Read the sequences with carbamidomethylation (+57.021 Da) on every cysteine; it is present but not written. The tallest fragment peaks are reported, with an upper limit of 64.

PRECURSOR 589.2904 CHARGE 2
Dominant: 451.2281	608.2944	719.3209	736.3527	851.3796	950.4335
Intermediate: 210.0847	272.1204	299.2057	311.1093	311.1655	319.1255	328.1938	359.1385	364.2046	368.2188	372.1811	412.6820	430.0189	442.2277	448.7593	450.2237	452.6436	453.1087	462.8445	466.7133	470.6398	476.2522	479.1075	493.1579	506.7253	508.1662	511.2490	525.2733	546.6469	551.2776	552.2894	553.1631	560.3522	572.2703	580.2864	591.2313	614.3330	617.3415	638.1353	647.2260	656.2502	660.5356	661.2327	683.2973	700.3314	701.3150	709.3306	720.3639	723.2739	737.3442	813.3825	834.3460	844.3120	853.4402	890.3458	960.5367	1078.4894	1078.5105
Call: VGAVDQGTSSTR
Confidence in the match: 99%
Chemical formula: C46H80N16O20
Intensity explained: 39%
Cleavages seen: 8 of 11
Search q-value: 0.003
Fragment ions: y8 at 851.3796, y6 at 608.2944, y7 at 736.3527, y7-17 at 719.3209, y9 at 950.4335, b5 at 442.2277, y11 at 1078.5105, y5 at 551.2776, y9-18^2 at 466.7133, y4 at 450.2237, y10^2 at 511.2490, y8-17 at 834.3460, parent-18^2 at 580.2864

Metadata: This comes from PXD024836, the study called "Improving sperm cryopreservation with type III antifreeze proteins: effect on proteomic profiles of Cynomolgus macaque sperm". Conditions of this sample: organism: Macaca fascicularis; material: sperm. Peptides were produced with trypsin as the protease. Analysis was carried out on timsTOF Pro.